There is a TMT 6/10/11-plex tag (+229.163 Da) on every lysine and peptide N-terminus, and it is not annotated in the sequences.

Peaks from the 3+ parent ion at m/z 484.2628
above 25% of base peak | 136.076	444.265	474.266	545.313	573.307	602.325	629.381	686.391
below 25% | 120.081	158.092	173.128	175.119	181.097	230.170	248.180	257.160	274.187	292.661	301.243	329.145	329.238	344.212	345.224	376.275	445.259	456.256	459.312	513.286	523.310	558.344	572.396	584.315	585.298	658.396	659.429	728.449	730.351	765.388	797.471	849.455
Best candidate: VDELYQEAVR (confidence 99%)
Modified residues: only the fixed ones
Calculated mass: 1449.7666 Da
Error: -0.1 ppm
Explained intensity: 76%
Bond coverage: 9 of 9
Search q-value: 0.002
Organism: Drosophila melanogaster
Observed mass: 1449.767 Da
Interpreted peaks:
136.076,immonium Y
158.092,y1-NH3
175.119,y1
230.170,tag ion
257.160,y2-NH3
274.187,y2
292.661,y5-H2O++
301.243,a1
329.145,int(QEA)
329.238,b1
345.224,y3
444.265,b2
456.256,y4-H2O
474.266,y4
545.313,a3
573.307,b3
584.315,y5-H2O
585.298,y5-NH3
602.325,y5
658.396,a4
686.391,b4
765.388,y6
849.455,b5

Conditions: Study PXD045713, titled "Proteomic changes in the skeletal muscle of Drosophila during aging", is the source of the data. Organism of origin: Drosophila melanogaster. Recorded for this sample: run type: fraction series; strain: w1118; material: thorax (skeletal muscle), male; mixed conditions: age 1 week and 8 weeks; fraction: 8. The peptides result from digestion with trypsin. Acquisition details: instrument Orbitrap Fusion, fragmentation HCD.